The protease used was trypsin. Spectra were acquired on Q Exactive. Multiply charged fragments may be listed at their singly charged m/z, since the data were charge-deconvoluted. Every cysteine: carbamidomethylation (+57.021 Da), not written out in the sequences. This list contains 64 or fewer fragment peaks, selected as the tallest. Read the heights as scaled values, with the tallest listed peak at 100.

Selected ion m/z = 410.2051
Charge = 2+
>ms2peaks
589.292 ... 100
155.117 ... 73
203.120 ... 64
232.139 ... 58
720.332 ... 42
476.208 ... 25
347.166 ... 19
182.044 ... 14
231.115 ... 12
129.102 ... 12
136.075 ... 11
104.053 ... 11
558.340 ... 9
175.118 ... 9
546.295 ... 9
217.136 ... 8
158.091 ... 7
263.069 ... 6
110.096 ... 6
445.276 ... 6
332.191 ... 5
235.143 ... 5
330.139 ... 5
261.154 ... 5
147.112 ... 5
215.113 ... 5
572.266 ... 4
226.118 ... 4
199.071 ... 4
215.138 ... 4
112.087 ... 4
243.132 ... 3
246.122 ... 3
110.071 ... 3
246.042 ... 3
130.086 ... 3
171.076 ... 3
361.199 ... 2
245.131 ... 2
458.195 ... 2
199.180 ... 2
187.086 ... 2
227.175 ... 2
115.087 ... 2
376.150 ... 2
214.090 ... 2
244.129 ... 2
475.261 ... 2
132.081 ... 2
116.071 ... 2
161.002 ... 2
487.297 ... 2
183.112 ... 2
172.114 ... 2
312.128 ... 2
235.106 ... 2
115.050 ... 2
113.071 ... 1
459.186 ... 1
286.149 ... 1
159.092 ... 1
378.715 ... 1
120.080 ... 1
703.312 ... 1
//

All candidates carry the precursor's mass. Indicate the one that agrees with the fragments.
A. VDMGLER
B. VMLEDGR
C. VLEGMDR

Candidate B, VMLEDGR.

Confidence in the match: almost certain
Assignments:
M immonium 104.053
R-NH3 immonium 112.087
y1-NH3 158.091
y1-NH3 M+1 159.092
y1 175.118
a2 203.120
y2-NH3 215.113
internal LE-CO 215.138
internal ML-CO 217.136
b2 231.115
y2 232.139
internal LE 243.132
internal ML 245.131
y3-NH3 330.139
y3 347.166
y4-H2O 458.195
y4-NH3 459.186
y4 476.208
y5-NH3 572.266
y5 589.292
y6-NH3 703.312
y6 720.332